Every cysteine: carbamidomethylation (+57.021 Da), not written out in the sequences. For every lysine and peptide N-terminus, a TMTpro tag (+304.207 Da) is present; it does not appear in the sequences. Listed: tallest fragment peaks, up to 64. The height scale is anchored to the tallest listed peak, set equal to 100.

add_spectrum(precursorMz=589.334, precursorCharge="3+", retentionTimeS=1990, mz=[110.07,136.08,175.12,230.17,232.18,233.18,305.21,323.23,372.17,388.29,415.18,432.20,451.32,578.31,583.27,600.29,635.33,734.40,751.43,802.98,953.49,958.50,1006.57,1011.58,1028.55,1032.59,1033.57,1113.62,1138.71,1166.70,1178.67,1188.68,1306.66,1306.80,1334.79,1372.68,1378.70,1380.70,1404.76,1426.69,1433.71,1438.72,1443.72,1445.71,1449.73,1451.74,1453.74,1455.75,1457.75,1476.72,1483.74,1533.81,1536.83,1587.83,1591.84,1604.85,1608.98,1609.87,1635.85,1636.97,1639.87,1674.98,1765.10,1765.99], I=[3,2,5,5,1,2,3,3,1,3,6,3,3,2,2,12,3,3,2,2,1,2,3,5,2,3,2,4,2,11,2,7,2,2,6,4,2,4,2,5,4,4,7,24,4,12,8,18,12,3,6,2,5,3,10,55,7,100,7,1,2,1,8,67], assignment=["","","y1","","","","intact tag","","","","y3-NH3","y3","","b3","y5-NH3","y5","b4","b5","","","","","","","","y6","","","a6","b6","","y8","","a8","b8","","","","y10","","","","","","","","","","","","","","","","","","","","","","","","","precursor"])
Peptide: GSEGVKPAPCR
Confidence: highly likely, 90%
Chemical formula: C63[13C]14H130N18[15N]4O22S
Calculated mass: 1764.9802 Da
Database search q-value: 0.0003
Protein match: Microtubule-actin crosslinking factor 1 (Macf1, M9MMM9)
Taxon: Rattus norvegicus
Observed mass: 1764.980 Da
Residues whose order the peaks leave open: S2-E3, P7-A8, P9-C10

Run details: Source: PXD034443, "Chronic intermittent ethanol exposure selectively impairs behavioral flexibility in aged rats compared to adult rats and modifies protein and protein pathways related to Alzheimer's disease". Species sampled: Rattus norvegicus. Experimental condition: material: hippocampus; time: young adult (8 weeks old at start); tmt mix: ethanol gavage and water gavage rats; fraction: 4. Enzymatic digestion was performed using trypsin. Recorded on Q Exactive HF.